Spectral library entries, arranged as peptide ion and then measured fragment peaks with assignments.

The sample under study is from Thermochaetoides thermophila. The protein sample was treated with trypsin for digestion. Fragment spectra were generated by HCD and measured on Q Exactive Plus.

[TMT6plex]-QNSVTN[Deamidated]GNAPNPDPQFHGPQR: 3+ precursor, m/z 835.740
110.071  5 <Imm-H>
115.086  3
167.082  6
173.465  17
173.474  4
175.119  10 <y1>
184.108  7 <internal-PN-CO>
200.139  3
212.103  22 <internal-PN>
213.087  5 <internal-PD>
226.118  11 <internal-PQ>
230.170  16 <tag ion>
248.181  6
285.676  4
287.098  6 <internal-N[Deamidated]GN>
358.136  3 <internal-N[Deamidated]GNA>
358.229  6 <b1>
373.186  3 <internal-PQF>
376.276  10
388.146  4 <internal-TN[Deamidated]GN>
400.230  7 <y3>
424.183  4 <internal-PNPD>
453.735  4
457.253  20 <y4>
466.233  3
472.270  5 <b2>
473.292  6
473.329  5
475.344  4
483.749  31 <y8²⁺>
541.261  5 <y9²⁺>
558.778  12
559.309  17 <b3>
565.320  4
589.790  12 <y10²⁺>
594.311  15 <y5>
630.378  8 <a4>
640.365  3 <b4-H2O>
646.813  3 <y11²⁺>
658.373  40 <b4>
695.336  5 <y12²⁺>
741.378  15 <y6>
759.421  28 <b5>
789.419  3
829.751  6
869.443  5 <y7>
874.448  23 <b6>
931.468  14 <b7>
949.468  8 <y8-NH3>
966.492  100 <y8>
1017.519  5 <a8>
1045.511  26 <b8>
1081.522  5 <y9>
1088.561  10 <a9>
1091.509  5
1098.538  5 <b9-H2O>
1116.548  27 <b9>
1161.561  3
1174.085  3
1178.570  24 <y10>
1292.615  6 <y11>
1303.581  6
1327.641  6 <b11>
1389.670  13 <y12>
Conf.: 0.99

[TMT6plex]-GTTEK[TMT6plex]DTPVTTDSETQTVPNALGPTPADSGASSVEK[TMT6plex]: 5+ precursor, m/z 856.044
136.076  14
141.102  10 <internal-PA-CO>
169.097  14 <internal-PA>
173.465  27
195.077  10
212.103  44 <internal-PN>
230.114  9 <internal-TQ>
230.170  34 <tag ion>
248.181  17
283.140  46 <internal-PNA>
284.124  17 <internal-PAD>
313.150  16
376.276  49 <y1>
396.223  11 <internal-PNAL>
451.743  12
483.267  16
492.273  10
505.319  100 <y2>
526.783  13
535.787  12
545.812  31 <b6²⁺>
560.323  10
596.336  39 <b7²⁺>
604.388  35 <y3>
638.833  17 <y11²⁺>
651.346  12
670.321  12
680.399  10
691.421  34 <y4>
694.397  58 <b9²⁺>
714.361  10
735.915  10 <b10-H2O²⁺>
739.377  14
744.922  31 <b10²⁺>
745.046  16
745.435  20
751.048  9
778.453  39 <y5>
795.445  14 <b11²⁺>
806.907  12
852.458  13
852.959  67 <b12²⁺>
887.468  14 <b13-H2O²⁺>
896.474  29 <b13²⁺>
902.483  13
906.513  13 <y7>
925.462  11
946.995  13
951.992  18 <b14-H2O²⁺>
960.995  71 <b14²⁺>
964.002  17 <y18²⁺>
993.547  18 <y8>
1002.511  17 <b15-H2O²⁺>
1011.522  31 <b15²⁺>
1075.554  20 <b16²⁺>
1090.614  13 <b6>
1104.053  10
1108.567  20 <y9>
1117.067  47 <b17-H2O²⁺>
1126.077  11 <b17²⁺>
1159.619  18
1166.603  11 <b18-H2O²⁺>
1167.099  17 <b18-NH3²⁺>
1276.660  27 <y11>
Conf.: 0.99

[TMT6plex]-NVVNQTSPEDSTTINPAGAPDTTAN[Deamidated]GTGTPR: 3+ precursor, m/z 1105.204
110.071  9
138.055  12
149.824  13
149.830  19
149.836  19
149.843  64
149.850  21
149.857  23
149.863  12
149.875  9
159.091  10
169.097  15 <internal-PA>
169.133  10
173.471  35
175.118  10 <y1>
185.092  12 <internal-SP>
212.103  10 <internal-NP>
226.119  20 <internal-PAG>
230.113  14 <internal-QT>
230.170  33 <tag ion>
248.180  12
272.171  18 <y2>
297.156  13 <internal-PAGA>
342.129  24 <internal-PED>
376.276  20
429.160  16 <internal-SPED>
443.282  14 <b2>
473.329  11
483.257  15
494.188  9
504.335  19
526.784  14
542.349  29 <b3>
588.310  76 <y6>
613.247  9
656.393  16 <b4>
703.339  22 <y7>
744.416  11
774.374  15 <y8>
784.457  26 <b5>
869.926  21
875.417  14 <y9>
884.469  9
885.499  37 <b6>
902.482  11
922.429  29
922.929  40
923.431  51
954.518  16 <b7-H2O>
971.525  9
972.534  100 <b7>
976.468  26 <y10>
1091.502  11 <y11>
1127.537  10
1159.619  9
1160.621  12
1188.551  73 <y12>
1206.542  19 <y25-NH3²⁺>
1207.551  21
1314.662  9
1316.611  24 <y14>
1484.701  28 <y16>
1598.752  9 <y17>
1933.001  11
Conf.: 0.99

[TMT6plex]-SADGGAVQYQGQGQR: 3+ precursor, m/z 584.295
101.071  9 <Imm-Q>
110.071  38
115.086  10
136.076  29 <Imm-Y>
158.092  6 <y1-NH3>
169.097  7
173.467  54
175.119  20 <y1>
181.097  9
226.118  10
230.170  60 <tag ion>
248.181  22
292.129  7
301.207  11
358.230  7
360.199  7 <y3>
376.275  26
443.281  20
466.276  12
472.746  7
473.329  42
473.730  6
487.270  7
490.318  6
501.746  10
503.266  13 <b3>
522.270  11
544.366  10
545.279  25 <y5>
546.820  8
563.329  7
578.274  7
617.308  40 <b5>
624.357  7
656.313  14 <y6-NH3>
660.351  27 <a6>
669.382  6
673.334  23 <y6>
688.347  100 <b6>
690.878  9
694.407  8
697.279  11
722.403  14
727.057  15
727.393  35
761.330  11
772.436  8
785.894  7
787.414  21 <b7>
788.842  6
796.849  12
797.348  52
797.848  64
798.351  77
824.435  10
836.403  46 <y7>
857.962  8
905.437  6
915.472  16 <b8>
947.437  18 <y8-NH3>
964.457  19 <y8>
1012.018  8
1437.555  8
1438.553  9
Conf.: 0.99